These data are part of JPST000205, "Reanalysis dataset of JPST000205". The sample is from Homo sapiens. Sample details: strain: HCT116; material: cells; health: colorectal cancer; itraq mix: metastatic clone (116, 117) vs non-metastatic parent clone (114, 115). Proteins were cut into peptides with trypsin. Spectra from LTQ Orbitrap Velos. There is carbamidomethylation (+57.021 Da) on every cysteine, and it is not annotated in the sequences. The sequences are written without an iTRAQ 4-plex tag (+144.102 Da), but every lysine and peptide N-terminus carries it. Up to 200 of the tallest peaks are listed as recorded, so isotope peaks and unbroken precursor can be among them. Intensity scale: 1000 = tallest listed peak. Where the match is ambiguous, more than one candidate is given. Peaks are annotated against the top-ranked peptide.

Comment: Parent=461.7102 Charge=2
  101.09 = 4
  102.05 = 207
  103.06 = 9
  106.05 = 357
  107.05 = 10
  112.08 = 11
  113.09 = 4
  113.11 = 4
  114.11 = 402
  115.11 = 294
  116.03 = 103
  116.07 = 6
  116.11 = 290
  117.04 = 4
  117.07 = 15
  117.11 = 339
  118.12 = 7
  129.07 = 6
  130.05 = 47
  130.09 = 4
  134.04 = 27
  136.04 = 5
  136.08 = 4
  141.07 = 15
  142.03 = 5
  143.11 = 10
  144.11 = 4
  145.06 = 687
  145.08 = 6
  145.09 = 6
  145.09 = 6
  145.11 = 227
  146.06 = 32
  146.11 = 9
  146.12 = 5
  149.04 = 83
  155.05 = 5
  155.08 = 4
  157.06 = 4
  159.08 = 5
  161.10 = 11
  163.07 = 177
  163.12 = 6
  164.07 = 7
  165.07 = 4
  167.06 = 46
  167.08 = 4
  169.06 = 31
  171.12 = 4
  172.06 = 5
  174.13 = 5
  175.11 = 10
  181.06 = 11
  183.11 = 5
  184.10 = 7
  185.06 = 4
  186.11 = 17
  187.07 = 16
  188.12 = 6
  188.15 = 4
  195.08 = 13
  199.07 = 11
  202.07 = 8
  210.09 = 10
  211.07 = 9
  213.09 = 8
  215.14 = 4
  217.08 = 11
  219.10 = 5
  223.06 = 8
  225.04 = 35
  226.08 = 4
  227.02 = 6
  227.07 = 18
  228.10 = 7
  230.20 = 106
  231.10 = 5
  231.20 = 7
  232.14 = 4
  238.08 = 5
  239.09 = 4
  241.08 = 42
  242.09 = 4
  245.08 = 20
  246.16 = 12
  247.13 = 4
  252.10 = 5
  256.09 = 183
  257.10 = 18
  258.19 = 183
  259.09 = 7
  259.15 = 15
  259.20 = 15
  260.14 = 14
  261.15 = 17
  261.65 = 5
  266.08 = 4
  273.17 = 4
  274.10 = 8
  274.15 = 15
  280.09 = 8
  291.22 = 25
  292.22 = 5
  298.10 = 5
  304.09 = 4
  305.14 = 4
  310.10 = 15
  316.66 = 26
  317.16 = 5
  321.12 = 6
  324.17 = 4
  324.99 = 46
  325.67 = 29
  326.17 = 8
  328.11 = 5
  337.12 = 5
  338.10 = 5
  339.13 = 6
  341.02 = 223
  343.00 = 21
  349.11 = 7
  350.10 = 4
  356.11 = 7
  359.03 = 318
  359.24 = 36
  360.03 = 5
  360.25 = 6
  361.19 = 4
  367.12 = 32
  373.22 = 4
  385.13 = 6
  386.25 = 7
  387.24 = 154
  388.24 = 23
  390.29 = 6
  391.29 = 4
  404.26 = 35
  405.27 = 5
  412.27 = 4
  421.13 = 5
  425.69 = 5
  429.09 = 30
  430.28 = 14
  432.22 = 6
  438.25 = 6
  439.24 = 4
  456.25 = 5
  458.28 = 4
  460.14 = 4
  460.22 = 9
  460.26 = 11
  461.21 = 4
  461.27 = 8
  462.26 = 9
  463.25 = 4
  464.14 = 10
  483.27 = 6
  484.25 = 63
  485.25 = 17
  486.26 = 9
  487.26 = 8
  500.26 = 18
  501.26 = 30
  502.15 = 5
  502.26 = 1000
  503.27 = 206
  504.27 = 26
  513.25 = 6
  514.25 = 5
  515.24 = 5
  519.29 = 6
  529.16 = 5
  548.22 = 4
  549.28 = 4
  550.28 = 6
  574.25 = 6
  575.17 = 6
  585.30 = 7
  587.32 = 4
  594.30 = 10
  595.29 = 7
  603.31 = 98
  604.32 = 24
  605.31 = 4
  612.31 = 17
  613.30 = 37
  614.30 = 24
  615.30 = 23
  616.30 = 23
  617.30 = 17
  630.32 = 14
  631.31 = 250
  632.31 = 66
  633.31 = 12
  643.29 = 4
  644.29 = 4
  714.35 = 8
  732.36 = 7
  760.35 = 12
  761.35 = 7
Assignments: 102.05 [immonium E]; 103.06 [immonium E M+1]; 106.05 [y1]; 107.05 [y1 M+1]; 114.11 [tag reporter]; 115.11 [tag reporter]; 116.11 [tag reporter]; 117.11 [tag reporter]; 118.12 [tag reporter M+1]; 145.06 [y2-H2O]; 159.08 [int(EG-CO)]; 163.07 [y2]; 164.07 [y2 M+1]; 169.06 [int(EG-H2O)]; 187.07 [int(EG)]; 217.08 [int(ED-CO)]; 227.07 [int(ED-H2O)]; 230.20 [a1]; 231.10 [int(EE-CO)]; 231.20 [a1 M+1]; 241.08 [int(EE-H2O)]; 242.09 [int(EE-H2O) M+1]; 245.08 [int(ED)]; 258.19 [b1]; 259.09 [int(EE)]; 259.20 [b1 M+1]; 274.10 [y3-H2O]; 359.24 [a2]; 360.25 [a2 M+1]; 387.24 [b2]; 388.24 [b2 M+1]; 484.25 [b3-H2O]; 485.25 [b3-H2O M+1]; 486.26 [b3-H2O M+2]; 502.26 [b3]; 503.27 [b3 M+1]; 504.27 [b3 M+2]; 603.31 [a4]; 604.32 [a4 M+1]; 605.31 [a4 M+2]; 613.30 [b4-H2O]; 614.30 [b4-H2O M+1]; 631.31 [b4]; 632.31 [b4 M+1]; 633.31 [b4 M+2]; 732.36 [a5]; 760.35 [b5]; 761.35 [b5 M+1]
Proposed peptide: IEDEEGS (prob. 50%); or LEDEEGS (prob. 50%)
Precursor neutral mass: 921.406 Da